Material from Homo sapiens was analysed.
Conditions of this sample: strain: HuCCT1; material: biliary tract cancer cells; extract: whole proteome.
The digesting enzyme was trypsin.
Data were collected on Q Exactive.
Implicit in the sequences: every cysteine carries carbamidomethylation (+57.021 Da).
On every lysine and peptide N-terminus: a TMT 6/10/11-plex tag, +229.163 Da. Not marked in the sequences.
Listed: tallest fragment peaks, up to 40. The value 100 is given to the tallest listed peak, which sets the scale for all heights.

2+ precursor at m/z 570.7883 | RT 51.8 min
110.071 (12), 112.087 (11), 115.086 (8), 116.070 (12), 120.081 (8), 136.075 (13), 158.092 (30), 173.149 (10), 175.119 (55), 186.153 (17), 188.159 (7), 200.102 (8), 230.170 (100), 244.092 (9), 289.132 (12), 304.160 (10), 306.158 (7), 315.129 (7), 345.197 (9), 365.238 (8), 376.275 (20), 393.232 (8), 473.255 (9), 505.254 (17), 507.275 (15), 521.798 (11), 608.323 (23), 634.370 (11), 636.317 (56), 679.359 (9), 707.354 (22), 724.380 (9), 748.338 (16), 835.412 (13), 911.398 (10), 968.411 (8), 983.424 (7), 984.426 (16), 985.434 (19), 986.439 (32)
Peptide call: YGGEAQMR
Match confidence: 0.99
Modified residues: only the fixed ones
From protein: Nuclear pore complex protein Nup155 (NUP155, O75694)
Organism: Homo sapiens
Precursor neutral mass: 1139.562 Da
Order not shown by the fragments: none
Annotated peaks: 175.12 = y1, 306.16 = y2, 505.25 = y4, 748.34 = y7, 393.23 = b1, 507.28 = b3, 636.32 = b4, 707.35 = b5, 835.41 = b6, 158.09 = y1-NH3, 289.13 = y2-NH3, 365.24 = a1, 608.32 = a4, 679.36 = a5, 244.09 = internal-GGE, 315.13 = internal-GGEA, 112.09 = imm R-NH3, 136.08 = imm Y, 230.17 = tag ion